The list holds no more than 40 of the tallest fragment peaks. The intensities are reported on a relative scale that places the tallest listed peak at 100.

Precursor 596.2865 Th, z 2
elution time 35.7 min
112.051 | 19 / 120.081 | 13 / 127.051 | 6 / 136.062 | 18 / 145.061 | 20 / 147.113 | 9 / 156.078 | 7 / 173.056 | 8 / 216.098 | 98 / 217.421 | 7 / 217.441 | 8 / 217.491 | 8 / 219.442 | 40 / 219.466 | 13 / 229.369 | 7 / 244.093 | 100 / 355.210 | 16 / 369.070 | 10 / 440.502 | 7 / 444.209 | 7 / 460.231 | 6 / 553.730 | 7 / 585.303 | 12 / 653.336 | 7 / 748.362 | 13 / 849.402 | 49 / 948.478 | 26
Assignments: {"b2+": 244.093, "a2+": 216.098, "y8+": 948.478, "a1+": 145.061, "y3+": 355.210, "y6+": 748.362, "y5+": 585.303, "y1+": 147.113, "b1+": 173.056, "b4+": 444.209}
Candidates, best first:
#1 [Carbamidomethyl]-DAVTYTEHAK, 0.65
#2 D[Carbamidomethyl]AVTYTEHAK, 0.25
These differ only in where the modification sits.
Protein match: Histone H4 (H4C1, P62805)
Position in protein: 69-78

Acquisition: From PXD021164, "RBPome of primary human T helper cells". Sample origin: Homo sapiens. Sample details: material: CD4+ T helper cells (TH0 culture); treatment: no UV crosslinking; extract: oligo-dT RNA interactome capture eluate, RNase treated. Proteolytic enzyme: trypsin. Fragmentation: HCD; instrument: Q Exactive HF.